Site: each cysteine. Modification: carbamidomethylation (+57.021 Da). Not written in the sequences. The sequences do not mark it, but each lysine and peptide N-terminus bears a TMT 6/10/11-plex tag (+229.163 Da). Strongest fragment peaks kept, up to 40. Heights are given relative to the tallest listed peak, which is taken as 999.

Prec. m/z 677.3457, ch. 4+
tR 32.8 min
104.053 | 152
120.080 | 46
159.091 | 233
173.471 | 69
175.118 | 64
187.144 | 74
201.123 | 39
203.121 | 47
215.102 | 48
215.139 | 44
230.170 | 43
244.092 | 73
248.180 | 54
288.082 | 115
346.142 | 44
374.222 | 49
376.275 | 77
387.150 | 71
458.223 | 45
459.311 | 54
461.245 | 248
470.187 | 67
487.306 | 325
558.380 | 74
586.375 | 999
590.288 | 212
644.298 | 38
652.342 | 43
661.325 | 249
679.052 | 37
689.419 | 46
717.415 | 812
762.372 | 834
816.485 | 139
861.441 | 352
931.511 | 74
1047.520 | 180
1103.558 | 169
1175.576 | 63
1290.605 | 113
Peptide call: GSLVMVDGDVTIDQWVTAEGTQR, probability 99%
Modifications: only the fixed ones; Chemical formula: C113[13C]4H189N30[15N]O40S; Monoisotopic mass: 2705.3533 Da; Error: +0.1 ppm; Matched intensity: 93%; Cleavages seen: 16 of 22; Organism: Chaetomium thermophilum; Neutral mass: 2705.354 Da
Peak identities:
immonium M 104.053
immonium W 159.091
y1 175.118
int TI-CO 187.144
int SL 201.123
int VD 215.102
int TI 215.139
intact tag 230.170
int DQ 244.092
int DGD 288.082
int MVD 346.142
b2 374.222
int VDGD 387.150
int TIDQ 458.223
a3 459.311
y4 461.245
b3 487.306
a4 558.380
b4 586.375
y5 590.288
y6-NH3 644.298
y6 661.325
a5 689.419
b5 717.415
y7 762.372
b6 816.485
y8 861.441
b7 931.511
y9 1047.520
b9 1103.558
y10 1175.576
y11 1290.605

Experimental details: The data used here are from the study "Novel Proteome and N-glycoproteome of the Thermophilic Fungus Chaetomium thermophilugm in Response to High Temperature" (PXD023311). organism=Thermochaetoides thermophila. Sample conditions: strain: CGMCC 3.17990; material: mycelium; medium: CCM medium; time: 3 days growth; temperature: 30, 50 and 55 °C mixed in one TMT set; fraction: 14. The enzyme used for digestion was trypsin. These are HCD spectra acquired on Q Exactive Plus.